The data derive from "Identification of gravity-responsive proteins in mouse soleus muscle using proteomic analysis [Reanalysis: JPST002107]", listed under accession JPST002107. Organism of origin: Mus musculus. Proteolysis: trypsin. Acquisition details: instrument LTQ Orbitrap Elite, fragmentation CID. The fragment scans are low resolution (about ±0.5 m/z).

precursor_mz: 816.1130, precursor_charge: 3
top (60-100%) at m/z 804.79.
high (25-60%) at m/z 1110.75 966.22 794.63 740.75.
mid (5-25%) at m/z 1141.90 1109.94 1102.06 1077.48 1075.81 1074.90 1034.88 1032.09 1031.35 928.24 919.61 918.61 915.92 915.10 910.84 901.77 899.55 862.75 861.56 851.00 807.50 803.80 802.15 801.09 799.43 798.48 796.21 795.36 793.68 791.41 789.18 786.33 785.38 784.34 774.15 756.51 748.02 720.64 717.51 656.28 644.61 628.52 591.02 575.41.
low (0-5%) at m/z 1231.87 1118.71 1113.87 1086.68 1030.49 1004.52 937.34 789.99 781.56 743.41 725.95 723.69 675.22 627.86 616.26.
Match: QVASMTK(+57.02)PTTIIEKNGDTITIK 45% / QVASM(+57.02)TKPTTIIEKNGDTITIK 20% / QVASMTKPTTIIEK(+57.02)NGDTITIK 10%
Precursor neutral mass: 2445.317 Da
Assignments under the best match: 575.41 y5 | 740.75 y20+++ | 785.38 b7-H2O | 861.56 y8 | 862.75 y8 iso1 | 915.10 y16++ | 1031.35 y18++ | 1074.90 y19++ | 1118.71 y10